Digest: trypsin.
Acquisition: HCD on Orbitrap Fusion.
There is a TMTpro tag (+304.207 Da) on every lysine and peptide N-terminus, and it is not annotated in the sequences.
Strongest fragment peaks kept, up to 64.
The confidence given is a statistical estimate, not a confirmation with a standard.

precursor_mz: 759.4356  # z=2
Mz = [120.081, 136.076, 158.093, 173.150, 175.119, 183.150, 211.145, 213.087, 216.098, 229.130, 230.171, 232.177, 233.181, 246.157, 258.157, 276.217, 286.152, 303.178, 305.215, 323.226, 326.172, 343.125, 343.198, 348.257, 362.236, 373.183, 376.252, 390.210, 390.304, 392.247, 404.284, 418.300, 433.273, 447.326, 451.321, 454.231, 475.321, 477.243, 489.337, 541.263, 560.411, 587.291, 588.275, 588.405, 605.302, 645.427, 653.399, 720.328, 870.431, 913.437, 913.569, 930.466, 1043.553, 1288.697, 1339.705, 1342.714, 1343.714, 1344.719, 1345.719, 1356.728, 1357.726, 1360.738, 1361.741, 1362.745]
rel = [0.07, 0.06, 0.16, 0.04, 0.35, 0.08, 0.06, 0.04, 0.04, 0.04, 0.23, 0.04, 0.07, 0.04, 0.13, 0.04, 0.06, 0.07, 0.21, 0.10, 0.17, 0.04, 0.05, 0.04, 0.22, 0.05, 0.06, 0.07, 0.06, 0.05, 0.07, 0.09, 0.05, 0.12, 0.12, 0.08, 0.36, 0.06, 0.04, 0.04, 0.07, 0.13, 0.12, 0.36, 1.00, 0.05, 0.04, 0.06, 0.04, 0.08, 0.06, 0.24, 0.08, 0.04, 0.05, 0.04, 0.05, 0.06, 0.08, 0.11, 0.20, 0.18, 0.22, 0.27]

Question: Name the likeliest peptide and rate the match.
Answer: GLLPLDQSSGAR - 99%

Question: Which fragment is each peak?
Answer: y1 175.12, y2 246.16, y3 303.18, y4 390.21, y5 477.24, y6 605.30, y7 720.33, y9 930.47, y10 1043.55, b1 362.24, b2 475.32, b3 588.41, b6 913.57, y1-NH3 158.09, y2-NH3 229.13, y3-NH3 286.15, y4-NH3 373.18, y6-H2O 587.29, y6-NH3 588.28, y9-NH3 913.44, a2 447.33, a3 560.41, int LP-CO 183.15, int LP 211.15, int QS 216.10, int PLD 326.17, int PLDQ 454.23, int PLDQS 541.26, intact tag 305.22

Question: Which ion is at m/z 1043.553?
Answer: The signal at m/z 1043.553 corresponds to y10, namely the last 10 residues (LPLDQSSGAR), charge 1+.